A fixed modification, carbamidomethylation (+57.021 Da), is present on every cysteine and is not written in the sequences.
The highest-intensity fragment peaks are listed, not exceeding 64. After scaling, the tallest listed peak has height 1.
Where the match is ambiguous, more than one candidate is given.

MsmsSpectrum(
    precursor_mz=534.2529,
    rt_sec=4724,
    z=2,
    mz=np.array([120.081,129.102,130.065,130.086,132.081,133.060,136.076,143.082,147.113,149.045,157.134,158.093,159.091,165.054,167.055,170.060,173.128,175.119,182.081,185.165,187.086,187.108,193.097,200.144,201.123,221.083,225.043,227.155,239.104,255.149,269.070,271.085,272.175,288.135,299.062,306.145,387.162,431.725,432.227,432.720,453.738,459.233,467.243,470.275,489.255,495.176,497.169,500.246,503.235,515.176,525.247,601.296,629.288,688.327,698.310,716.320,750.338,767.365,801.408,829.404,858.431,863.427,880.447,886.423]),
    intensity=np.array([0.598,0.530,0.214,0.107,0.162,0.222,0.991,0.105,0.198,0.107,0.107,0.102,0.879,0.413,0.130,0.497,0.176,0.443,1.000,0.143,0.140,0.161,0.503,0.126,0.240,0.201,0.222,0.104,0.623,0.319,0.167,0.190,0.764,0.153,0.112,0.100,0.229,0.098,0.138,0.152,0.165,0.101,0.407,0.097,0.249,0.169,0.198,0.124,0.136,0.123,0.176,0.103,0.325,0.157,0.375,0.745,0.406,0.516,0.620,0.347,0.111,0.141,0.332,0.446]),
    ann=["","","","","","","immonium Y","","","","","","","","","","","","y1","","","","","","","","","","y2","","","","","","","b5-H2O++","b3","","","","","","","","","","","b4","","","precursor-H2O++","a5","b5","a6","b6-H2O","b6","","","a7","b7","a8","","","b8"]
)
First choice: RDDLESLGY
Estimated probability: 0.99
Modifications: none
Chemical formula: C45H70N12O18
Matched intensity: 35%
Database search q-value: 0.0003
Measured neutral mass: 1066.491 Da
Specificity: one end was not made by the enzyme
Residues the ladder does not order: R1-D3

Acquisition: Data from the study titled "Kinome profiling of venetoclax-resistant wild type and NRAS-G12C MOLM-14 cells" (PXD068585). organism=Homo sapiens. Conditions of this sample: strain: MOLM-14; material: cells; genotype: NRAS G12C; extract: multiplexed kinase inhibitor bead enrichment. The protease used was trypsin. Mass spectrometer: Q Exactive HF. Fragmentation method: HCD.